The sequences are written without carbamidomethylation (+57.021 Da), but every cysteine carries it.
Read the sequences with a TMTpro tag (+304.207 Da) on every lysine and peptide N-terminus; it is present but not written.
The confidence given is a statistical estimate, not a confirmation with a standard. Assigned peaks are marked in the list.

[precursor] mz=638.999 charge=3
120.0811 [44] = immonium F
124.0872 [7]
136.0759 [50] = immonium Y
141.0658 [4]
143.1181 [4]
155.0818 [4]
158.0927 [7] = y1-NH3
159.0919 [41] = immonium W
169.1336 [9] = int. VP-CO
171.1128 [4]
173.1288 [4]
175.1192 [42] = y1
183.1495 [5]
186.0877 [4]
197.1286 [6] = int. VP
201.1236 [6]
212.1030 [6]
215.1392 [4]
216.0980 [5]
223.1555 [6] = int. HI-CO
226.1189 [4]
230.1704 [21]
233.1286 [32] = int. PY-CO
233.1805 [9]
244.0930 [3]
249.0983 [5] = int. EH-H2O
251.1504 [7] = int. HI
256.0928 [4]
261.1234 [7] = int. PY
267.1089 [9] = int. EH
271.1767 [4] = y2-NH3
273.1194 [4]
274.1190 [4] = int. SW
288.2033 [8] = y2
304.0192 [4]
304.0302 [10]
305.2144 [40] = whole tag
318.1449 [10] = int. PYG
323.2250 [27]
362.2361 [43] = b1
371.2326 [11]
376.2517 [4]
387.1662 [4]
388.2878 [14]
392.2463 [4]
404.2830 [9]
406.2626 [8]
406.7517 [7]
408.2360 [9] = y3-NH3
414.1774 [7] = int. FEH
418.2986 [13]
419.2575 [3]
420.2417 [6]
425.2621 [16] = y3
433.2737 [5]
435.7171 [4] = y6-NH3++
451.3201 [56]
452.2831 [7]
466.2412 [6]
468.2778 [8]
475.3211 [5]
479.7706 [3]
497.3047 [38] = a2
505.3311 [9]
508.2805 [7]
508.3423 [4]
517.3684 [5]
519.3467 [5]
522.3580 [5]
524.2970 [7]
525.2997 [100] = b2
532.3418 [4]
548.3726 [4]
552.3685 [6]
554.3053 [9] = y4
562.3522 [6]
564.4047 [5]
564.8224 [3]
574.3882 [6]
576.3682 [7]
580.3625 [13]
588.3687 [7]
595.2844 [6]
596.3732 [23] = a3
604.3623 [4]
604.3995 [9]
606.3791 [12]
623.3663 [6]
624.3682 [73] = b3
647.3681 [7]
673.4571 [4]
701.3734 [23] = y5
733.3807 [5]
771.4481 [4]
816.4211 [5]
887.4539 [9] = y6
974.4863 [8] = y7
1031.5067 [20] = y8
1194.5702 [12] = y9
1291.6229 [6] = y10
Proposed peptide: GYVPYGSWFEHIR
Probability: 99%
Formula: C86[13C]7H128N20[15N]2O22
Theoretical neutral mass: 1913.9749 Da
Share of listed intensity explained: 60%
Bonds covered: 12 of 12
Neutral mass: 1913.975 Da
Order not shown by the fragments: none

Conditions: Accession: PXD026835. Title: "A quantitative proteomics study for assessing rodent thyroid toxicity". Sample organism: Rattus norvegicus. Digestion of the proteins employed trypsin. Acquisition details: instrument Q Exactive HF, fragmentation HCD.